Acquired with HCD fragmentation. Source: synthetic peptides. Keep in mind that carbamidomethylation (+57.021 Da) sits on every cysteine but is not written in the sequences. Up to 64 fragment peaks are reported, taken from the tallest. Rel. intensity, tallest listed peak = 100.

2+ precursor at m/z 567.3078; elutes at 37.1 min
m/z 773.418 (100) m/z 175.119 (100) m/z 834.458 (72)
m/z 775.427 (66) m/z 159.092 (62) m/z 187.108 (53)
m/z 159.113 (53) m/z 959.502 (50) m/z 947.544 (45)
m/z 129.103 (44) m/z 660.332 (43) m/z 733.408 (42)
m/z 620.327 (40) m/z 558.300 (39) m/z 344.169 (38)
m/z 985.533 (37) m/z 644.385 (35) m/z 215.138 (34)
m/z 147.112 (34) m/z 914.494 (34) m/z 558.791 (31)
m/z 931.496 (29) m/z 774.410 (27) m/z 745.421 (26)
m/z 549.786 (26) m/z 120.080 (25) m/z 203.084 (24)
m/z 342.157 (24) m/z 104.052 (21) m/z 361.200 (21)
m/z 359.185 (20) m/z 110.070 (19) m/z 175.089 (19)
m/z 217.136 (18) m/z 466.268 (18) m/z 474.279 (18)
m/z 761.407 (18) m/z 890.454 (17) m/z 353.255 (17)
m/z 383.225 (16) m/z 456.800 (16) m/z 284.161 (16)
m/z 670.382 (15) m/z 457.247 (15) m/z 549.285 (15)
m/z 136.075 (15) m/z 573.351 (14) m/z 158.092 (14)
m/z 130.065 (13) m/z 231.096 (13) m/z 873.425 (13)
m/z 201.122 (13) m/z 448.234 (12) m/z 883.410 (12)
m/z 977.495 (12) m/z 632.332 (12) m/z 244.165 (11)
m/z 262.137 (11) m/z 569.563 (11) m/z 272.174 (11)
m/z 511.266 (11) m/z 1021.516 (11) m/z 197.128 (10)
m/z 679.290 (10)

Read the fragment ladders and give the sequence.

Neutral mass 1132.601 Da (precursor m/z 567.3078, 2+).

Take water plus a proton (19.018) as the start and read the y series from the C-terminus:
y1 175.119: +156.101 = R
y2 361.200: +186.081 = W
y3 474.279: +113.079 = L/I
y4 573.351: +99.072 = V
y5 644.385: +71.034 = A
y6 775.427: +131.042 = M
Beyond the last y ion, up to the whole peptide (MH+): 358.18 = residues left unassigned

b series, N-terminal residue first, counted from a proton (1.007):
b2 203.084: +202.077 = possibly A + M, or D + S, or T + T (order not shown)
b3 359.185: +156.101 = R
b? 660.332: +301.147 = residues left unassigned
b? 773.418: +113.086 = L/I
b? 959.502: +186.084 = W
(MH+ - H2O) less the final b ion: 156.10 = R

That gives [gap 202.077]RMAVLWR; these steps do not settle the rest. L is written for L/I.

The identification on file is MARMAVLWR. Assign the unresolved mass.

MA weighs 202.078, for the gap of 202.077.
Total: 1132.600 Da calculated, 1132.601 Da from the precursor.

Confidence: 99%
Peaks accounted for: b7 773.418, y1 175.119, y6 775.427, imm(W) 159.092, b8 959.502, b6 660.332, prec-H2O 2+ 558.300, y2-NH3 344.169, y8-NH3 985.533, y5 644.385, y7-NH3 914.494, prec-NH3 2+ 558.791, a8 931.496, a7 745.421, b2 203.084, b3-NH3 342.157, imm(M) 104.052, y2 361.200, b3 359.185, a2 175.089, y7 2+ 466.268, y3 474.279, y3-NH3 457.247, y4 573.351, y1-NH3 158.092, a6 632.332